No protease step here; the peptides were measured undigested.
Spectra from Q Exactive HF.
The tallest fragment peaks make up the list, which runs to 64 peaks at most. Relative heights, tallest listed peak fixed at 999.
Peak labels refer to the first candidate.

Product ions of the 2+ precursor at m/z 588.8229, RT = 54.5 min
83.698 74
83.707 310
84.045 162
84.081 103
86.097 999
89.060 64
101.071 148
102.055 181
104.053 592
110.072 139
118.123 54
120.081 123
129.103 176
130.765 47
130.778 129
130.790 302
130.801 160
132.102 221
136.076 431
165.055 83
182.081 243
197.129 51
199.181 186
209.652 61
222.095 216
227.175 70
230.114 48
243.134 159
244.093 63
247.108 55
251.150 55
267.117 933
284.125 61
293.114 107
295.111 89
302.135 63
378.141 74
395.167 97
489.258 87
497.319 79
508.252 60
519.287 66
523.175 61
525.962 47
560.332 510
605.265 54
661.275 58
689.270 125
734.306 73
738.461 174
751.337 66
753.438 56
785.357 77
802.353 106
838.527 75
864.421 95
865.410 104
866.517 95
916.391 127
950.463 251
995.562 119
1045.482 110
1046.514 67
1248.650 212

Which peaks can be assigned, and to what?
- E-H2O immonium, 84.05
- L/I immonium, 86.10
- Q immonium, 101.07
- E immonium, 102.06
- Y immonium, 136.08
- y1, 182.08
- a2, 199.18
- b2, 227.18
- y2-H2O, 293.11
- b4, 497.32
- b6, 738.46
- a7, 838.53
- b7, 866.52
- y7, 950.46
- b8, 995.56

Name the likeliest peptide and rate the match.
LLNRLQQEY - 99%

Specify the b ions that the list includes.
b2, b4, b6, b7 and b8.

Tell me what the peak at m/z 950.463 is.
m/z 950.463 is labelled y7, which refers to the last 7 residues (NRLQQEY), charge 1+.

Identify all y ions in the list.
y1 and y7.